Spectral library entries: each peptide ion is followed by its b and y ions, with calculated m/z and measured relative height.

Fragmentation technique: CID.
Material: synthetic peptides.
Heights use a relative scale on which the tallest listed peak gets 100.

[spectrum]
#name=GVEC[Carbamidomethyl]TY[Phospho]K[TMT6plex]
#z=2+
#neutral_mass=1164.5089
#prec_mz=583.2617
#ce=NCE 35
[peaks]
286.1397 (7) b3
376.2757 (29) y1
440.6955 (100) y4++
446.1704 (9) b4
505.2168 (78) y5++
547.2181 (13) b5
554.7510 (9) y6++
619.3054 (31) y2
720.3531 (33) y3
790.2477 (8) b6
880.3837 (13) y4
1009.4263 (3) y5

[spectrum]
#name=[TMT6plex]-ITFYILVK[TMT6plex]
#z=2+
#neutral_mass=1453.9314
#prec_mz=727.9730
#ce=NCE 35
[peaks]
343.2543 (47) b1
376.2757 (100) y1
432.7914 (1) y5++
444.3019 (35) b2
475.3441 (47) y2
506.3257 (4) y6++
556.8495 (1) y7++
588.4282 (70) y3
591.3704 (35) b3
701.5123 (54) y4
754.4337 (56) b4
864.5756 (47) y5
867.5178 (64) b5
980.6018 (60) b6
1011.6440 (38) y6
1079.6703 (52) b7
1112.6917 (86) y7

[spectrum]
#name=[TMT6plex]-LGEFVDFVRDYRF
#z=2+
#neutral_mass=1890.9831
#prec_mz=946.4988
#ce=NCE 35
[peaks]
322.1874 (1) y2
343.2543 (5) b1
400.2757 (4) b2
428.2272 (1) y6++
485.2507 (88) y3
501.7614 (3) y7++
529.3184 (10) b3
559.2749 (3) y8++
600.2776 (8) y4
608.8091 (3) y9++
646.8636 (4) b9++
676.3867 (9) b4
682.3433 (13) y10++
704.3771 (14) b10++
746.8646 (9) y11++
756.3787 (8) y5
775.4551 (17) b5
785.9088 (12) b11++
855.4471 (28) y6
863.9594 (94) b12++
890.4821 (100) b6
1002.5156 (46) y7
1037.5505 (8) b7
1117.5425 (5) y8
1136.6189 (5) b8
1216.6110 (1) y9
1292.7201 (9) b9
1363.6793 (5) y10
1407.7469 (96) b10
1492.7219 (1) y11
1549.7434 (3) y12
1570.8103 (3) b11

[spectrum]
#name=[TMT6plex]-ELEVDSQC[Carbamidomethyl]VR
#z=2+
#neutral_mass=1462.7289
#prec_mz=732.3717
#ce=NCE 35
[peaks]
359.2128 (15) b1
434.2180 (1) y3
472.2969 (9) b2
562.2766 (2) y4
601.3395 (27) b3
649.3086 (100) y5
700.4079 (13) b4
764.3356 (8) y6
815.4348 (88) b5
863.4040 (16) y7
902.4669 (5) b6
992.4466 (10) y8
1030.5254 (6) b7
1105.5306 (15) y9
1190.5560 (5) b8
1289.6245 (4) b9

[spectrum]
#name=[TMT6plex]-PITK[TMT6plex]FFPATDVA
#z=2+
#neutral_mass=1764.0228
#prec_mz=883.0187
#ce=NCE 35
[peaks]
440.3070 (2) b2
573.2878 (4) y6
596.8784 (20) b6++
645.4047 (2) b7++
680.9233 (10) b8++
720.3563 (2) y7
731.4471 (5) b9++
788.9606 (100) b10++
838.4948 (20) b11++
898.6126 (2) b4
1045.6810 (5) b5
1192.7494 (14) b6
1224.6826 (1) y9
1325.7302 (2) y10

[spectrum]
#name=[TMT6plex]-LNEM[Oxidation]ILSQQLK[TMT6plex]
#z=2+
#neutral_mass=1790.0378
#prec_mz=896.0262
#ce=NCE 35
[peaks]
343.2543 (59) b1
376.2757 (65) y1
457.2972 (24) b2
473.3002 (3) y6++
489.3598 (35) y2
529.8422 (5) y7++
586.3398 (65) b3
603.3599 (19) y8++
617.4184 (41) y3
667.8812 (8) y9++
733.3752 (38) b4
745.4769 (38) y4
832.5090 (100) y5
846.4592 (46) b5
945.5930 (65) y6
959.5433 (49) b6
1046.5753 (14) b7
1058.6771 (30) y7
1174.6339 (11) b8
1205.7125 (24) y8
1302.6925 (27) b9
1334.7551 (8) y9
1415.7766 (30) b10
1448.7980 (27) y10

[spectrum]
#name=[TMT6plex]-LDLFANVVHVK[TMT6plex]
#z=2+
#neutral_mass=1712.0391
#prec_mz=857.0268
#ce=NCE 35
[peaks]
343.2543 (23) b1
376.2757 (100) y1
458.2812 (72) b2
475.3441 (46) y2
498.3136 (3) y7++
571.3653 (24) b3
612.4031 (96) y3
619.8584 (8) b9++
628.3898 (7) y9++
669.3926 (18) b10++
685.9033 (7) y10++
711.4715 (43) y4
718.4337 (28) b4
789.4708 (28) b5
810.5399 (17) y5
903.5137 (29) b6
924.5828 (20) y6
995.6199 (28) y7
1002.5822 (53) b7
1101.6505 (57) b8
1142.6884 (28) y8
1238.7095 (37) b9
1255.7725 (50) y9
1337.7778 (44) b10
1370.7993 (19) y10

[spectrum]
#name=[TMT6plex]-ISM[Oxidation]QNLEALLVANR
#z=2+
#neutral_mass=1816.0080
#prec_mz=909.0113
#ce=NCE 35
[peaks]
289.1619 (4) y2
343.2543 (57) b1
360.1990 (31) y3
430.2863 (33) b2
459.2674 (31) y4
572.3515 (37) y5
577.3217 (12) b3
685.4355 (22) y6
705.3802 (14) b4
737.8878 (4) y13++
756.4727 (100) y7
819.4232 (14) b5
885.5153 (45) y8
932.5073 (14) b6
998.5993 (37) y9
1061.5498 (55) b7
1112.6422 (37) y10
1132.5870 (24) b8
1240.7008 (27) y11
1245.6710 (31) b9
1358.7551 (31) b10
1387.7362 (10) y12
1457.8235 (33) b11
1474.7682 (57) y13
1528.8606 (8) b12
1642.9036 (12) b13

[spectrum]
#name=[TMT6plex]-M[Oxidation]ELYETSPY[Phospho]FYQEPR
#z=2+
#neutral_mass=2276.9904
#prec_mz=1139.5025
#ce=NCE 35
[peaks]
377.2056 (1) b1
401.2143 (4) y3
506.2482 (6) b2
529.2729 (4) y4
619.3323 (11) b3
692.3362 (10) y5
782.3956 (13) b4
839.4046 (7) y6
911.4382 (27) b5
1012.4858 (19) b6
1082.4343 (10) y7
1099.5179 (100) b7
1179.4871 (50) y8
1266.5190 (31) y9
1367.5668 (31) y10
1439.6003 (3) b9
1496.6094 (6) y11
1586.6687 (3) b10
1659.6727 (14) y12
1749.7321 (2) b11
1772.7567 (9) y13
1877.7906 (4) b12